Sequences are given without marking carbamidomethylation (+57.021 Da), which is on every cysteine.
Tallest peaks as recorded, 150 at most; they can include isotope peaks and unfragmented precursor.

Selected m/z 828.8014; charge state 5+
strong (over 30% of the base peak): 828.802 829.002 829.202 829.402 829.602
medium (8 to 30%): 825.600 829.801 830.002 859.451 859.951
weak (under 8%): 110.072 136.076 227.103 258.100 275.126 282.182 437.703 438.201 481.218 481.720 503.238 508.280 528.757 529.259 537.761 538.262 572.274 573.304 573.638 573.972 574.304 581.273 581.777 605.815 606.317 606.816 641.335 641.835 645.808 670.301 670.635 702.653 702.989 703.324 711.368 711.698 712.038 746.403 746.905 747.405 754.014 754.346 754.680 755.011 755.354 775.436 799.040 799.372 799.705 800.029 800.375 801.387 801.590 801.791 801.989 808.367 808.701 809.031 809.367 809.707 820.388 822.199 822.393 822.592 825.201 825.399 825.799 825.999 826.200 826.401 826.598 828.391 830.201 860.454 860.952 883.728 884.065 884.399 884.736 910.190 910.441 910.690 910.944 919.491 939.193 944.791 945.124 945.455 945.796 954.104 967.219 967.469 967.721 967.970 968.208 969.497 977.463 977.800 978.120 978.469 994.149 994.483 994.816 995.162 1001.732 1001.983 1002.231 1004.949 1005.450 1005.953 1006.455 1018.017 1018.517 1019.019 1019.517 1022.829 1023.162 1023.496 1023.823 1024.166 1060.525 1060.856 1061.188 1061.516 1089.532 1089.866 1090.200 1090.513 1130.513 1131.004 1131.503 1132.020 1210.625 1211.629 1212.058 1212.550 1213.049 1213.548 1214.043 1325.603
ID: HHLDFSHSLSFGGREDEGPPGYPEPLAPGHGSPFPSLSK (0.99)
Modifications: none; Elemental formula: C187H267N51O57; Calculated mass: 4138.9562 Da; Precursor error: +3.5 ppm; Explained intensity: 78%; Source protein: Transcription factor EB (TFEB, P19484); Protein's organism: Homo sapiens
Fragment matches: 110.072 imm H, 136.076 imm Y, 227.103 PE internal, 275.126 b2, 282.182 PLA internal, 437.703 b7^2+, 438.201 b7^2+ isotope, 481.218 b8^2+, 481.720 b8^2+ isotope, 503.238 b4, 508.280 PEPLA internal, 528.757 b9-H2O^2+, 529.259 b9-H2O^2+ isotope, 537.761 b9^2+, 538.262 b9^2+ isotope, 572.274 b10-H2O^2+, 573.304 y17^3+, 573.638 y17^3+ isotope, 573.972 y17^3+ 2nd isotope, 574.304 y17^3+ 3rd isotope, 581.273 b10^2+, 581.777 b10^2+ isotope, 605.815 y12^2+, 606.317 y12^2+ isotope, 606.816 y12^2+ 2nd isotope, 641.335 y13^2+, 641.835 y13^2+ isotope, 645.808 b11-H2O^2+, 670.301 b18^3+, 670.635 b18^3+ isotope, 702.653 b19^3+, 702.989 b19^3+ isotope, 703.324 b19^3+ 2nd isotope, 711.368 y21^3+, 711.698 y21^3+ isotope, 712.038 y21^3+ 2nd isotope, 746.403 y15^2+, 746.905 y15^2+ isotope, 747.405 y15^2+ 2nd isotope, 754.014 b21^3+, 754.346 b21^3+ isotope, 754.680 b21^3+ 2nd isotope, 755.011 b21^3+ 3rd isotope, 775.436 y7, 801.387 y38^5+, 801.590 y38^5+ isotope, 801.791 y38^5+ 2nd isotope, 801.989 y38^5+ 3rd isotope, 808.367 b22^3+, 808.701 b22^3+ isotope, 809.031 b22^3+ 2nd isotope, 809.367 b22^3+ 3rd isotope, 825.201 p-H2O^5+, 825.399 p-NH3^5+, 825.600 p-NH3^5+ isotope, 825.799 p-NH3^5+ 2nd isotope, 825.999 p-NH3^5+ 3rd isotope, 828.802 p^5+, 829.002 p^5+ isotope, 829.202 p^5+ 2nd isotope, 829.402 p^5+ 3rd isotope, 859.451 y17^2+, 859.951 y17^2+ isotope, 860.454 y17^2+ 2nd isotope, 860.952 y17^2+ 3rd isotope, 883.728 b24^3+, 884.065 b24^3+ isotope, 884.399 b24^3+ 2nd isotope, 884.736 b24^3+ 3rd isotope, 919.491 y9, 944.791 y28^3+, 945.124 y28^3+ isotope, 945.455 y28^3+ 2nd isotope, 945.796 y28^3+ 3rd isotope, 969.497 y19^2+, 977.463 b27^3+, 977.800 b27^3+ isotope, 1004.949 b18^2+, 1005.450 b18^2+ isotope, 1005.953 b18^2+ 2nd isotope, 1006.455 b18^2+ 3rd isotope, 1018.017 y20^2+, 1018.517 y20^2+ isotope, 1019.019 y20^2+ 2nd isotope, 1019.517 y20^2+ 3rd isotope, 1022.829 y30^3+, 1023.162 y30^3+ isotope, 1023.496 y30^3+ 2nd isotope, 1023.823 y30^3+ 3rd isotope, 1060.525 y31^3+, 1060.856 y31^3+ isotope, 1061.188 y31^3+ 2nd isotope, 1061.516 y31^3+ 3rd isotope, 1089.532 y32^3+, 1089.866 y32^3+ isotope, 1090.200 y32^3+ 2nd isotope, 1130.513 b21^2+, 1210.625 y12, 1211.629 y12 isotope, 1212.058 b22^2+, 1212.550 b22^2+ isotope, 1213.049 b22^2+ 2nd isotope, 1213.548 b22^2+ 3rd isotope

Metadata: Organism: Homo sapiens. For these spectra the fragmentation method was HCD.